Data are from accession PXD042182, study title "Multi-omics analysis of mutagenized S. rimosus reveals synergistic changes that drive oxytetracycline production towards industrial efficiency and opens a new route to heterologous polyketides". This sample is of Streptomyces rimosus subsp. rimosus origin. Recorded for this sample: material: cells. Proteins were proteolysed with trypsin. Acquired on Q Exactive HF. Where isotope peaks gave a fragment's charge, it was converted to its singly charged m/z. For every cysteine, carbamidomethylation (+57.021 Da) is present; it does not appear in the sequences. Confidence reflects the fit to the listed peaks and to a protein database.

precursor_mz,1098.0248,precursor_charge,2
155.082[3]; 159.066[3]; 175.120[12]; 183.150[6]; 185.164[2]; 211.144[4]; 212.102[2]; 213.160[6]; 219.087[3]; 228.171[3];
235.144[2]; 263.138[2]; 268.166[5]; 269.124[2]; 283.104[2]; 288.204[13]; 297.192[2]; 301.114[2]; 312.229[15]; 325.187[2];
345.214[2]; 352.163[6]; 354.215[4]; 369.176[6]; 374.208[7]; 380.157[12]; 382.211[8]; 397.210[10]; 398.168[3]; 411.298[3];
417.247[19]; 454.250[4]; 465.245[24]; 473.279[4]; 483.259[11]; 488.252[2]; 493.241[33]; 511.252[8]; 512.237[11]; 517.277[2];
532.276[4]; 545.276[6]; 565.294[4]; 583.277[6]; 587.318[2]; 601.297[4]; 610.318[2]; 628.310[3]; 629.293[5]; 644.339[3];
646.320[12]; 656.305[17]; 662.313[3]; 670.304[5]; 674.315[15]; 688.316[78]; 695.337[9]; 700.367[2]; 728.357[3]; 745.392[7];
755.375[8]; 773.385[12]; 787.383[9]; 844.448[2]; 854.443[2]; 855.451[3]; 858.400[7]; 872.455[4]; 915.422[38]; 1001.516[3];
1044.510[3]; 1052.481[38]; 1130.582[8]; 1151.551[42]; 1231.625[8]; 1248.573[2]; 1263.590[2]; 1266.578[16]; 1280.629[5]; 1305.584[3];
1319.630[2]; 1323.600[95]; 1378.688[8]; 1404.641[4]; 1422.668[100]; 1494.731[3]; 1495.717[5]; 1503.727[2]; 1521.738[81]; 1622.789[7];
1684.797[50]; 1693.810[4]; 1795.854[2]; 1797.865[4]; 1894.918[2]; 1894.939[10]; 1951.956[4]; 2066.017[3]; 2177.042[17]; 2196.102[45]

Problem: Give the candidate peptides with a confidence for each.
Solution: EGGGPLYVVGDVHGYYDELR (very high)

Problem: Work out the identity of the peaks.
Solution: 175.120 (y1), 288.204 (y2), 417.247 (y3), 532.276 (y4), 695.337 (y5), 858.400 (y6), 915.422 (y7), 1052.481 (y8), 1151.551 (y9), 1266.578 (y10), 1323.600 (y11), 1422.668 (y12), 1521.738 (y13), 1684.797 (y14), 1894.939 (y16), 1951.956 (y17), 2066.017 (y19), 301.114 (b4), 398.168 (b5), 511.252 (b6), 674.315 (b7), 773.385 (b8), 872.455 (b9), 1044.510 (b11), 1280.629 (b13), 1248.573 (y10-H2O), 1305.584 (y11-H2O), 1503.727 (y13-H2O), 283.104 (b4-H2O), 380.157 (b5-H2O), 493.241 (b6-H2O), 656.305 (b7-H2O), 755.375 (b8-H2O), 854.443 (b9-H2O), 1319.630 (b14-H2O), 483.259 (a6), 646.320 (a7), 745.392 (a8), 155.082 (GP internal), 183.150 (PL-CO internal), 211.144 (PL internal), 212.102 (GGP internal), 235.144 (YV-CO internal), 263.138 (YV internal), 268.166 (GPL internal), 269.124 (GGGP internal), 325.187 (GGPL internal), 352.163 (DVH internal), 374.208 (PLY internal), 473.279 (PLYV internal)

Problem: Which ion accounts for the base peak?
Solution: At m/z 1422.668 the ion is y12, which denotes the last 12 residues (VGDVHGYYDELR), charge 1+.